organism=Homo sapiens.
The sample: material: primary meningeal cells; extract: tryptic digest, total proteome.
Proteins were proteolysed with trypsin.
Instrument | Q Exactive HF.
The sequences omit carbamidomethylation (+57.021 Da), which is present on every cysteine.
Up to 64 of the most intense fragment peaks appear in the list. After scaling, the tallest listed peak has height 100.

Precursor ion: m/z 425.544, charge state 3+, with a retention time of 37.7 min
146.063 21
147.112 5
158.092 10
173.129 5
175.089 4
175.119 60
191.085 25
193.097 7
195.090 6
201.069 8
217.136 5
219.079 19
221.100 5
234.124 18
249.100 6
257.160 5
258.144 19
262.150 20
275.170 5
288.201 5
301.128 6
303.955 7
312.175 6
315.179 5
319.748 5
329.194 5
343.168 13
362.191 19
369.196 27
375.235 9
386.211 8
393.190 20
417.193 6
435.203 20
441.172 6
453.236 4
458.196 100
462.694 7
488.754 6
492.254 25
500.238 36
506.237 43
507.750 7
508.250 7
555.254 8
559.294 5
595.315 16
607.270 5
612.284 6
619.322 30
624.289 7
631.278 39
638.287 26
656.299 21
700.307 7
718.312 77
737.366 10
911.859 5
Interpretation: RGEDPTIACQK
Assignment confidence: 99%
Modified residues: only the fixed ones; Molecular formula: C51H87N17O19S; Monoisotopic mass: 1273.6085 Da; Intensity explained: 34%; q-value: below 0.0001; Taxon: Homo sapiens; Measured neutral mass: 1273.610 Da
What each peak is: 458.196 [b_4] | 506.237 [y_4] | 619.322 [y_5] | 638.287 [b_6-H2O] | 656.299 [b_6] | 435.203 [y_3] | 258.144 [y_2-NH3] | 343.168 [b_3] | 555.254 [b_5] | 417.193 [y_3-H2O] | 441.172 [b_4-NH3] | 257.160 [y_2-H2O] | 147.112 [y_1] | 275.170 [y_2] | 315.179 [a_3]